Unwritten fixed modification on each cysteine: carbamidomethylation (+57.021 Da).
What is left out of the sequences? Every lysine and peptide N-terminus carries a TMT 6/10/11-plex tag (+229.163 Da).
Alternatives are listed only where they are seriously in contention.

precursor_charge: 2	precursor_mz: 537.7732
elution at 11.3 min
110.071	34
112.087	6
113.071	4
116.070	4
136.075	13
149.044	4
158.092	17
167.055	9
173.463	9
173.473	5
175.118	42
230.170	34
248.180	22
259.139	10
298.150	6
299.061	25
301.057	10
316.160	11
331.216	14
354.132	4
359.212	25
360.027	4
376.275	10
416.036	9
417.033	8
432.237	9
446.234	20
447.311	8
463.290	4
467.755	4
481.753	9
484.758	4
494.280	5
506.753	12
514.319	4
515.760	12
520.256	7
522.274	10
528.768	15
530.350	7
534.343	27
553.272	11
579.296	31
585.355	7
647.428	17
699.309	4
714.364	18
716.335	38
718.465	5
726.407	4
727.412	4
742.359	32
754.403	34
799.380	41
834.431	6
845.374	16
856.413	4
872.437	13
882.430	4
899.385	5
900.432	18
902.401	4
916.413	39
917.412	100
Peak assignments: y1 +R 175.118 | y5 553.272 | y6 +Y 716.335 | b1 +E 359.212 | b2 +Y 522.274 | b3 +G 579.296 | b4 +Y 742.359 | b5 +G 799.380 | b6 +T 900.432 | y1-NH3 158.092 | y2-NH3 259.139 | y3-NH3 316.160 | y6-NH3 699.309 | a1 331.216 | a2 494.280 | a4 714.364 | a6 872.437 | precursor-H2O²⁺ 528.768 | imm. R-NH3 112.087 | imm. Y 136.075 | tag ion 230.170
Peptide call: EYGYGTR
Match confidence: 99%
Modified residues: only the fixed ones; Monoisotopic mass: 1073.5345 Da; Matched intensity: 43%; Bond coverage: 6 of 6; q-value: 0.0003; Protein match: Store-operated calcium entry-associated regulatory factor (CTHT_0025700, G0S618); Residues: 272-278; Measured neutral mass: 1073.532 Da

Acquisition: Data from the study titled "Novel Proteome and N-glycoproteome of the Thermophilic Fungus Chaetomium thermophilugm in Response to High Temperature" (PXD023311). Species: Thermochaetoides thermophila. The protein sample was treated with trypsin for digestion. Data were collected with HCD fragmentation on Q Exactive Plus.